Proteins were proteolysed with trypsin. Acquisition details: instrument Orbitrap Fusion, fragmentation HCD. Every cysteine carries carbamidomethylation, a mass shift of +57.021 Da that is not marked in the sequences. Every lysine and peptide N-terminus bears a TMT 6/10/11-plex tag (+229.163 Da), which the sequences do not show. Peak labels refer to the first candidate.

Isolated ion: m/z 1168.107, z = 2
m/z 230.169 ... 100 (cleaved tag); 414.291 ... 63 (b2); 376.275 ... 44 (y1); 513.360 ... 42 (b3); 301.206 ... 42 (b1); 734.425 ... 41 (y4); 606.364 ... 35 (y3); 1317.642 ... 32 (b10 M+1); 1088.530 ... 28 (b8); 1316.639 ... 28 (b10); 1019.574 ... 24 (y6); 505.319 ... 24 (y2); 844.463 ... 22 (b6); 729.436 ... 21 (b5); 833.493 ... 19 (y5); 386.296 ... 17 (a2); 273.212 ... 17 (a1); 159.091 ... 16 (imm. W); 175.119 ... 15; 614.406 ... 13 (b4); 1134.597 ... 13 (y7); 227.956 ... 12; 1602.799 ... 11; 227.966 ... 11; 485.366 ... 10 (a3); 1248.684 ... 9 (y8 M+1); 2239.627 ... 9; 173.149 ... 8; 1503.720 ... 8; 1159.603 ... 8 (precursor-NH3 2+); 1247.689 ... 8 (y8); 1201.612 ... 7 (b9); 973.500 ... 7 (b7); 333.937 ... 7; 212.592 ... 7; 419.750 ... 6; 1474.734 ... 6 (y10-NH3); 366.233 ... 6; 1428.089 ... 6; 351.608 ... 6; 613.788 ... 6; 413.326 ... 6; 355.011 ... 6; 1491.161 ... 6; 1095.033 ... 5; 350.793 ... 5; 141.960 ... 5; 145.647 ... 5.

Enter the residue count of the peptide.
It has 16 residues.

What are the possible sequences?
ALVTDDEDIDWVQTEK, 99%

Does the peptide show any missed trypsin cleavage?
Missed cleavages: none.

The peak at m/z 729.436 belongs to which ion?
m/z: 729.436 | Ion: b5 | Description: the first 5 residues (ALVTD), charge 1+

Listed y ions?
y1, y2, y3, y4, y5, y6, y7 and y8.

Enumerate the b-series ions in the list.
b1, b2, b3, b4, b5, b6, b7, b8, b9 and b10.